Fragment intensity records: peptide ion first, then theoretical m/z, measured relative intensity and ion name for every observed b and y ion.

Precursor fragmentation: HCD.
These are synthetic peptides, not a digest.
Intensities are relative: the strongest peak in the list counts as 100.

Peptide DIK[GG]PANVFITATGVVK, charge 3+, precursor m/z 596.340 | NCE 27
    147.113 / 4 [y1]
    173.128 / 17 [y3(2+)]
    229.118 / 9 [b2]
    246.181 / 5 [y2]
    338.205 / 3 [y7(2+)]
    345.250 / 1 [y3]
    377.198 / 4 [b6(2+)]
    394.747 / 5 [y8(2+)]
    402.271 / 5 [y4]
    426.732 / 14 [b7(2+)]
    468.282 / 3 [y9(2+)]
    471.256 / 23 [b3]
    500.267 / 7 [b8(2+)]
    503.319 / 14 [y5]
    556.809 / 2 [b9(2+)]
    574.356 / 29 [y6]
    607.332 / 3 [b10(2+)]
    639.346 / 3 [b5]
    658.882 / 9 [y13(2+)]
    675.404 / 100 [y7]
    693.375 / 3 [b12(2+)]
    753.389 / 26 [b6]
    771.420 / 10 [b14(2+)]
    779.951 / 24 [y14(2+)]
    788.488 / 71 [y8]
    852.457 / 42 [b7]
    935.556 / 37 [y9]
    999.526 / 22 [b8]
    1034.625 / 2 [y10]
    1112.610 / 2 [b9]

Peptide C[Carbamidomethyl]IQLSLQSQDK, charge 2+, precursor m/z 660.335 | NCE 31
    147.113 / 9 [y1]
    262.140 / 11 [y2]
    274.122 / 66 [b2]
    390.198 / 9 [y3]
    402.181 / 63 [b3]
    477.230 / 43 [y4]
    515.265 / 17 [b4]
    602.297 / 4 [b5]
    605.289 / 25 [y5]
    718.373 / 28 [y6]
    805.405 / 100 [y7]
    918.489 / 77 [y8]
    1046.548 / 77 [y9]
    1159.632 / 3 [y10]

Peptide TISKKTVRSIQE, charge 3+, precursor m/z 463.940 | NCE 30
    148.060 / 99 [y1]
    215.139 / 46 [b2]
    276.119 / 6 [y2]
    302.171 / 5 [b3]
    330.208 / 1 [b6(2+)]
    430.266 / 3 [b4]
    457.793 / 6 [b8(2+)]
    480.777 / 8 [y8(2+)]
    501.309 / 21 [b9(2+)]
    557.851 / 67 [b10(2+)]
    558.361 / 41 [b5]
    588.341 / 100 [y10(2+)]
    621.880 / 72 [b11(2+)]
    632.336 / 7 [y5]
    644.883 / 11 [y11(2+)]
    731.405 / 3 [y6]
    832.452 / 14 [y7]
    960.547 / 13 [y8]
    1114.694 / 2 [b10]